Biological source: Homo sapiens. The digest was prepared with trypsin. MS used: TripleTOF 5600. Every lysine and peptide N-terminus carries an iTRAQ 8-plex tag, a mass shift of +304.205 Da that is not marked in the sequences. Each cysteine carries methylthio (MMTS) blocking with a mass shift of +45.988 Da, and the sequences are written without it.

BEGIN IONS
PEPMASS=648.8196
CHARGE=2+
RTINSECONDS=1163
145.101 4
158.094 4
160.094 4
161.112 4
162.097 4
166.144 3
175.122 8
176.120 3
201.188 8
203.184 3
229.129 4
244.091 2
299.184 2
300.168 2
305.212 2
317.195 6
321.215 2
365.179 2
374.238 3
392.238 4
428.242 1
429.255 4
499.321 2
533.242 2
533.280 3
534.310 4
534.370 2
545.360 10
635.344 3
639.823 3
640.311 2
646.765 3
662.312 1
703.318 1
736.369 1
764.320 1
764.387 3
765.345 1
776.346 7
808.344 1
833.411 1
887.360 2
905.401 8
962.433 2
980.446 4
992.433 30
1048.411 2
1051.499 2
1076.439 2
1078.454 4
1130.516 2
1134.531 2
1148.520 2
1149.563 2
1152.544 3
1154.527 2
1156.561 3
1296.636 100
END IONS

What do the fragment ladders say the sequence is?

Precursor m/z 648.8196 at 2+ works out to 1295.625 Da neutral mass.

In the y series, reading runs from the C-terminus and begins at water plus a proton (19.018):
y1 175.122: +156.104 = R
y3 317.195: +142.073 = perhaps A + A
y5 533.280: +216.085 = a gap consistent with D + T, or E + S
y6 662.312: +129.032 = E
y7 776.346: +114.034 = N
y8 905.401: +129.055 = E
The gap from the last y ion to the whole peptide (MH+) is 391.23, which corresponds to S with the terminal +304.21

With a proton (1.007) as the starting point, the b ladder from the N-terminus reads:
b1 392.238: +391.231 = S with the terminal +304.21
b ion 980.446: +588.208 = a gap, left open
b ion 1051.499: +71.053 = A
What is left from the last b ion to MH+ less water: 227.12 = a gap consistent with A + R, or L/I + N, or Q + V

Joining the ladders at b 1051.499 and y 175.122: 71.02 = A

Together the steps give SENE<216.085>AAR, with each open stretch written as its mass.

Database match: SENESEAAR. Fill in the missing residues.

Gap 216.085 -> SE (216.075)
The peptide's calculated mass is 1295.626 Da.

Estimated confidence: 0.99
Fragment matches: y(1) at 175.122, y(3) at 317.195, y(5) at 533.280, y(6) at 662.312, y(7) at 776.346, y(8) at 905.401, b(1) at 392.238, b(3) at 635.344, b(4) at 764.387, b(6) at 980.446, b(7) at 1051.499, y(1)-NH3 at 158.094, y(2)-NH3 at 229.129, y(3)-H2O at 299.184, y(3)-NH3 at 300.168, b(5)-H2O at 833.411, b(6)-H2O at 962.433, precursor-H2O²⁺ at 639.823, precursor-NH3²⁺ at 640.311, precursor at 1296.636, cleaved tag at 305.212